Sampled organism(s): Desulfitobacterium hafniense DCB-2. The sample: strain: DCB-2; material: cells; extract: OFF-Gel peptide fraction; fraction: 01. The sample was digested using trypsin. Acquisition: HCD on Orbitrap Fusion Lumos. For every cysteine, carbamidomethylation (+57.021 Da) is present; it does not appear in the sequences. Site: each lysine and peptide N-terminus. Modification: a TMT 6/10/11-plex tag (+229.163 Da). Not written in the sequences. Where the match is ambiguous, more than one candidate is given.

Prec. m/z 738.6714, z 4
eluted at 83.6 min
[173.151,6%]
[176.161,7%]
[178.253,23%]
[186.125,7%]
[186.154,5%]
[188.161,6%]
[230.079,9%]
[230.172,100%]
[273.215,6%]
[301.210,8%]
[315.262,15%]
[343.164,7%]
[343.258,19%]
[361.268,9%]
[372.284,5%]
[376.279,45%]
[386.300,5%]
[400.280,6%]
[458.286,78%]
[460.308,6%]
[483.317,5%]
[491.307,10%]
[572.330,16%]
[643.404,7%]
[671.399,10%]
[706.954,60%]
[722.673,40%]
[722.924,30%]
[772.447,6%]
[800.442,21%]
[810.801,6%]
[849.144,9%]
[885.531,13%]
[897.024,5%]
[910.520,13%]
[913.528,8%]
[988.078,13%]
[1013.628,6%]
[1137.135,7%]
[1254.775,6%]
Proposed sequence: LN[Deamidated]NVEIM[Oxidation]VEKEEEAKDK (prob. 95%)
Mods: deamidation on N2 and oxidation on M7
Molecular formula: C117[13C]16H223N25[15N]4O42S
Calculated mass: 2950.6344 Da
Precursor error: +7.5 ppm
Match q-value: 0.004
Organism: Desulfitobacterium hafniense
Measured neutral mass: 2950.656 Da
Matched peaks:
ion	m/z
y1	376.28
y2	491.31
y4++	460.31
y9++	897.02
b1	343.26
b2	458.29
b3	572.33
b4	671.40
b5	800.44
b6	913.53
a1	315.26
a4	643.40
a5	772.45
a6	885.53
precursor-CH4SO++++	722.67
int. NVE	343.16
tag ion	230.17
precursor-CH4SO++++ isotope	722.92